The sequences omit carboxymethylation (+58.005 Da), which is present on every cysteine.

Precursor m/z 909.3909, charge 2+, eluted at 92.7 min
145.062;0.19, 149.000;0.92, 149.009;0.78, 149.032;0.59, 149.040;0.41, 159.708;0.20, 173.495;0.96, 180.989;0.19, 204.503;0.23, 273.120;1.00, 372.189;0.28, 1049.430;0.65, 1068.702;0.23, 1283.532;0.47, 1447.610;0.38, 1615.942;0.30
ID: SGQVYSFGCNDEGALGR
ID confidence: fairly confident, 90%
Modified residues: only the fixed ones
Monoisotopic mass: 1816.7686 Da
Mass error: -0.8 ppm
Share of listed intensity explained: 33%
Bond coverage: 5 of 16
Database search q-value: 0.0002
Measured neutral mass: 1816.767 Da
Ions assigned:
- b(2), 145.062
- b(3), 273.120
- b(4), 372.189
- y(10), 1049.430
- y(12), 1283.532

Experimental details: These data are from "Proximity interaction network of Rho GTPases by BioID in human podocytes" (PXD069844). Sample from Homo sapiens. Sample conditions: material: immortalized podocytes, streptavidin pulldown. The peptides result from digestion with trypsin. Data acquired on Orbitrap Fusion.